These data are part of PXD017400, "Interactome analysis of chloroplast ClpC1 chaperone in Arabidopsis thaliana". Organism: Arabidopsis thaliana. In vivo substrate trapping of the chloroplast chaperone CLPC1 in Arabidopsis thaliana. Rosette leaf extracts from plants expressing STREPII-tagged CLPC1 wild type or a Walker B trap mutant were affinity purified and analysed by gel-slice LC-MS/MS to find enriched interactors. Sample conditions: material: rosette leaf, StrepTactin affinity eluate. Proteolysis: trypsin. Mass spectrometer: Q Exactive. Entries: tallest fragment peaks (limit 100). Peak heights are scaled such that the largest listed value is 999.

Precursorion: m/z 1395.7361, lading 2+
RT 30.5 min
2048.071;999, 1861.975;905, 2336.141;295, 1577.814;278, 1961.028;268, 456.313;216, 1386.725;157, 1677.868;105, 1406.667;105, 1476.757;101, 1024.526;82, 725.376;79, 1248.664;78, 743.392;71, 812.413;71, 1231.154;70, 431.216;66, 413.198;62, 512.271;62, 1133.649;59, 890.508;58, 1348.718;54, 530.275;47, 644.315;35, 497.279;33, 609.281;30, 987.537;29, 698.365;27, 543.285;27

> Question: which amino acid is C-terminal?
That is lysine (K).

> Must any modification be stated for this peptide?
No, nothing to report.

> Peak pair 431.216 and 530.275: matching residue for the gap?
The gap equals 99.059 and corresponds to valine (V), which has a residue mass of 99.068.

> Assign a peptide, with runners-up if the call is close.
{"SLETVNVSVGQVTEVDKDTFWPIVK": "high, 99%"}

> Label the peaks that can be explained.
{"2048.071": "y18", "1861.975": "y16", "1577.814": "y13", "1961.028": "y17", "456.313": "y4", "1386.725": "prec-H2O(2+)", "1476.757": "y12", "1024.526": "y18(2+)", "725.376": "b7-H2O", "1248.664": "y10", "743.392": "b7", "812.413": "b8-H2O", "1231.154": "y22(2+)", "431.216": "b4", "413.198": "b4-H2O", "512.271": "b5-H2O", "1133.649": "y9", "890.508": "y7", "530.275": "b5", "644.315": "b6", "987.537": "y8-H2O"}

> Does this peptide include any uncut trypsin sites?
1 found, after K17.